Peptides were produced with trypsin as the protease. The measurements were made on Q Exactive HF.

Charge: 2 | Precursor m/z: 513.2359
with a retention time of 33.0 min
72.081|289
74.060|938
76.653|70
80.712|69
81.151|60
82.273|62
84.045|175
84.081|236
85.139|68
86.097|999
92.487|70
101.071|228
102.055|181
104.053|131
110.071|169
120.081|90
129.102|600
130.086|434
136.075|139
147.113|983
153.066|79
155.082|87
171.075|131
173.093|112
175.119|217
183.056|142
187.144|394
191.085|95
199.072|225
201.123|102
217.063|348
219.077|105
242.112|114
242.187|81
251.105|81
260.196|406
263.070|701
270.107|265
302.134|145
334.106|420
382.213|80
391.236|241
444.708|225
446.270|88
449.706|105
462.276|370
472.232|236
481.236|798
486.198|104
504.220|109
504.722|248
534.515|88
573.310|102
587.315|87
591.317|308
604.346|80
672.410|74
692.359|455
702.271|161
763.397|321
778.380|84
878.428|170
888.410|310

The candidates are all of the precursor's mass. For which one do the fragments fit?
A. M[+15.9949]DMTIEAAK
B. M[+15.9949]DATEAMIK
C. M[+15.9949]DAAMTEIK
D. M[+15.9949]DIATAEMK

B, that is, M[+15.9949]DATEAMIK.

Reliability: 99%
Marked peaks:
74.060	imm. T
84.045	imm. E-H2O
84.081	imm. K-NH3
86.097	imm. L/I
102.055	imm. E
104.053	imm. M
129.102	y1-H2O+
130.086	y1-NH3+
147.113	y1+
155.082	int AT-H2O
173.093	int AT
199.072	b2-CH4SO+
242.187	y2-H2O+
260.196	y2+
263.070	b2+
270.107	b3-CH4SO+
302.134	int ATE
334.106	b3+
391.236	y3+
462.276	y4+
481.236	precursor-CH4SO++
504.722	precursor-NH3++
573.310	y5-H2O+
591.317	y5+
692.359	y6+
702.271	b7-CH4SO+
763.397	y7+
878.428	y8+